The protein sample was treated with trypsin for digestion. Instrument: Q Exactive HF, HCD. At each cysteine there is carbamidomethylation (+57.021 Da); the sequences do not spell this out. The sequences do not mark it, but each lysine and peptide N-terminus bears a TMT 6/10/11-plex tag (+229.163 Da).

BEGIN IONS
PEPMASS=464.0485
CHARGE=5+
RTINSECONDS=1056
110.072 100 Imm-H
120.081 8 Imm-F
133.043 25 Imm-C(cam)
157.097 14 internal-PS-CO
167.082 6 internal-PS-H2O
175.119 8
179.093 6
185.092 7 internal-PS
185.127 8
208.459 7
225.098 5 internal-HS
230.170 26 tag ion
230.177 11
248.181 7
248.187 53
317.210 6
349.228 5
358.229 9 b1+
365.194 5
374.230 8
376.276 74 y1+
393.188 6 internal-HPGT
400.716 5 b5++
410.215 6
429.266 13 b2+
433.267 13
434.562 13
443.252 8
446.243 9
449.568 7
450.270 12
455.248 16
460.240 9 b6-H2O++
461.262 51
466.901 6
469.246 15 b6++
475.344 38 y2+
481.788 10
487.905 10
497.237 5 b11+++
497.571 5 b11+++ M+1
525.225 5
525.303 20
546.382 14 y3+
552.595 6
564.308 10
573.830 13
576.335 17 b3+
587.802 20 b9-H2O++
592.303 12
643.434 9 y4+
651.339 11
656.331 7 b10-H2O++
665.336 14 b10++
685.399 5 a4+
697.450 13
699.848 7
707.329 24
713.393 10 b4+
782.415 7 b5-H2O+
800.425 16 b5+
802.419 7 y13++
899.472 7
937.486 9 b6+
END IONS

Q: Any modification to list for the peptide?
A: No, nothing to report.

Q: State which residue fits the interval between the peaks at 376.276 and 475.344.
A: The gap equals 99.068 and corresponds to valine (V), which has a residue mass of 99.068.

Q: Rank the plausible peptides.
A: QAFHSHPGTHCPSPAVK
Estimated confidence: very high

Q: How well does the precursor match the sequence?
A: The calculated value is m/z 464.0473, and the resulting error is +2.7 ppm.

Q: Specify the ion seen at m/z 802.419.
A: At m/z 802.419: y13++, corresponding to the last 13 residues (SHPGTHCPSPAVK), charge 2+.